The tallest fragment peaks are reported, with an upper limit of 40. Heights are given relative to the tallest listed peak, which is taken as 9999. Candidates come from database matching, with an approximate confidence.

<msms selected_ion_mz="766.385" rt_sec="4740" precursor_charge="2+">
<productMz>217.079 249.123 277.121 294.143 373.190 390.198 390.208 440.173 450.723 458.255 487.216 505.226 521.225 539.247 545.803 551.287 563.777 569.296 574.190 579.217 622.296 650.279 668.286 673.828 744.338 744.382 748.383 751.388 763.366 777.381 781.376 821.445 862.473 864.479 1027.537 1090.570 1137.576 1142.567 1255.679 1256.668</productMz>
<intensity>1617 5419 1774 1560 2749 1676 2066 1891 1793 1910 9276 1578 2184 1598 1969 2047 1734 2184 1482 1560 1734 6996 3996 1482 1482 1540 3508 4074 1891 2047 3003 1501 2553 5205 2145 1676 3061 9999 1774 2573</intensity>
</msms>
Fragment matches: 294.143 = y_2 +QF, 751.388 = y_6, 864.479 = y_7 +I, 1027.537 = y_8 +Y, 1142.567 = y_9 +D, 1255.679 = y_10 +L, 277.121 = b_2 +EF, 390.198 = b_3 +L, 505.226 = b_4 +D, 668.286 = b_5 +Y, 781.376 = b_6 +I, 1137.576 = b_9 +KLD, 569.296 = b_9 2+, 487.216 = b_4-H2O, 650.279 = b_5-H2O, 763.366 = b_6-H2O, 249.123 = a_2, 217.079 = DT internal, 458.255 = KLDT internal, 539.247 = FLDY internal
Plausible peptides:
1) EFLDYIKLDTQF, firm
Molecular formula: C73H106N14O22
Protein: GTP cyclohydrolase 1 (folE, A5FHM7)
Location: 212-223
Species: Flavobacterium johnsoniae
Neutral mass: 1530.755 Da

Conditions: Species sampled: Flavobacterium johnsoniae. The sample: medium: CYE medium. Peptides were produced with trypsin as the protease. Mass spectrometer used: timsTOF Pro.